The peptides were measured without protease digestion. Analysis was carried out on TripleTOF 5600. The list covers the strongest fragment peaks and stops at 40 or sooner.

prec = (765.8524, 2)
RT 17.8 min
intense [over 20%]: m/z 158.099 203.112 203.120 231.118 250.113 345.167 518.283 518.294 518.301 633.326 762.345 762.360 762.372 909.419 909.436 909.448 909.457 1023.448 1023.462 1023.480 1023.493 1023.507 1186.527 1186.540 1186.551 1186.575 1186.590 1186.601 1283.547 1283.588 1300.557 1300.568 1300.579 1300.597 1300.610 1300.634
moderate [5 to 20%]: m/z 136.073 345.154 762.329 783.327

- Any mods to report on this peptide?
  Modifications to report: none.

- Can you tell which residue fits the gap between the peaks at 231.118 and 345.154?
  Subtraction gives 114.036, which matches the residue mass of asparagine (N) (114.043).

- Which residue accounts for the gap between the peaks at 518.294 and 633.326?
  The gap comes to 115.032. The residue that fits is aspartate (D), residue mass 115.027.

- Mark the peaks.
  y4 (518.294) | y5 +D (633.326) | y6 +E (762.360) | y7 +F (909.436) | y8 +N (1023.480) | y9 +Y (1186.540) | y10 +N (1300.579) | b2 +MV (231.118) | b3 +N (345.154) | y10-NH3 (1283.547) | a2 (203.120) | imm. Y (136.073)

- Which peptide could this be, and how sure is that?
  MVNYNFEDETIR
Chance of being right: 0.99

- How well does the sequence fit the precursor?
  That is an error of +5.4 ppm, since the calculated m/z is 765.8483.

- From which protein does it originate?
  2'-5'-oligoadenylate synthase 2 (OAS2, P29728), residues 266 to 277.